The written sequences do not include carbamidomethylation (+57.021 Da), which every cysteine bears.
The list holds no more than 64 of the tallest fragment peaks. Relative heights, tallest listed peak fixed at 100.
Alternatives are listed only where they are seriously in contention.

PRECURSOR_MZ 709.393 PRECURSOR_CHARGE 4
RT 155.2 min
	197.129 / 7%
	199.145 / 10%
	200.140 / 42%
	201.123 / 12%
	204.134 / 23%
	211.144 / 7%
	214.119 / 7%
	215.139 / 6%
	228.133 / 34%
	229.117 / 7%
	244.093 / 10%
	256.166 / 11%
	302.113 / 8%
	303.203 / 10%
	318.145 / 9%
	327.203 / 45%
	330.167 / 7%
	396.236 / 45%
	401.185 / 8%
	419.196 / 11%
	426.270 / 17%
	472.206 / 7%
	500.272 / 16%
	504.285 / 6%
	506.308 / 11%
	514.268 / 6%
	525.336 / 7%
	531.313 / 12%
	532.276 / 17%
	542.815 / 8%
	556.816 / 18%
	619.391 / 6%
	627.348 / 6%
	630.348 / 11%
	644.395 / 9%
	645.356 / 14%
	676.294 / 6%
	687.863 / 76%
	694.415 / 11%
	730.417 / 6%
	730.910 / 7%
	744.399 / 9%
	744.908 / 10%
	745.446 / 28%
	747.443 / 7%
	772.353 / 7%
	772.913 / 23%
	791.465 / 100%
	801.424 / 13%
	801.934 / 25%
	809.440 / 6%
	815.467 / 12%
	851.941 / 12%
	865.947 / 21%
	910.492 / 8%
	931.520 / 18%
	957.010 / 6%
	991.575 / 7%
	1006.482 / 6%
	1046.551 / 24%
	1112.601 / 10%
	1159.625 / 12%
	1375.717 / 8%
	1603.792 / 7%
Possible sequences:
* AALLHIQHDLFDLGGELSIPGYTLLK, secure
Modified residues: none; Share of listed intensity explained: 51%; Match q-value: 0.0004; Precursor neutral mass: 2833.543 Da; Stretches of unproven order: A1-L3, L4-H5, H8-D9, S18-I19, G21-K26
Explained peaks:
	197.129 / 7% <int. TL-H2O>
	199.145 / 10% <?>
	200.140 / 42% <?>
	201.123 / 12% <int. LS>
	204.134 / 23% <?>
	211.144 / 7% <int. IP>
	214.119 / 7% <?>
	215.139 / 6% <int. TL>
	228.133 / 34% <?>
	229.117 / 7% <int. DL>
	244.093 / 10% <int. GGE>
	256.166 / 11% <b3>
	302.113 / 8% <?>
	303.203 / 10% <?>
	318.145 / 9% <int. PGY>
	327.203 / 45% <?>
	330.167 / 7% <int. ELS>
	396.236 / 45% <y7++>
	401.185 / 8% <?>
	419.196 / 11% <?>
	426.270 / 17% <?>
	472.206 / 7% <?>
	500.272 / 16% <b9++>
	504.285 / 6% <?>
	506.308 / 11% <b5>
	514.268 / 6% <?>
	525.336 / 7% <?>
	531.313 / 12% <?>
	532.276 / 17% <int. PGYTL>
	542.815 / 8% <?>
	556.816 / 18% <b10++>
	619.391 / 6% <b6>
	627.348 / 6% <?>
	630.348 / 11% <b11++>
	644.395 / 9% <?>
	645.356 / 14% <int. PGYTLL>
	676.294 / 6% <?>
	687.863 / 76% <b12++>
	694.415 / 11% <y6>
	730.417 / 6% <b7-NH3>
	730.910 / 7% <y14++>
	744.399 / 9% <b13++>
	744.908 / 10% <?>
	745.446 / 28% <?>
	747.443 / 7% <b7>
	772.353 / 7% <?>
	772.913 / 23% <b14++>
	791.465 / 100% <y7>
	801.424 / 13% <b15++>
	801.934 / 25% <?>
	809.440 / 6% <?>
	815.467 / 12% <?>
	851.941 / 12% <?>
	865.947 / 21% <b16++>
	910.492 / 8% <?>
	931.520 / 18% <?>
	957.010 / 6% <b18-H2O++>
	991.575 / 7% <y9>
	1006.482 / 6% <?>
	1046.551 / 24% <?>
	1112.601 / 10% <?>
	1159.625 / 12% <?>
	1375.717 / 8% <?>
	1603.792 / 7% <?>
Likely co-fragmented peptide: NLVVVGGGDSALDWTLDLVGK (3+), giving y2 (204.134), b2 (228.133), y3 (303.203), b3 (327.203), b4 (426.270), b5 (525.336), y5 (531.313), y6 (644.395), y7 (745.446), y8 (931.520), y9 (1046.551), y16 (1603.792)

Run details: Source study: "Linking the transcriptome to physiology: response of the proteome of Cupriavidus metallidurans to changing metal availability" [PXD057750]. The specimen is from Cupriavidus metallidurans CH34. Sample conditions: medium: Tris-buffered mineral salt medium with sodium gluconate. Proteolytic enzyme: trypsin. Note that the data were acquired on Orbitrap Exploris 480 with HCD fragmentation.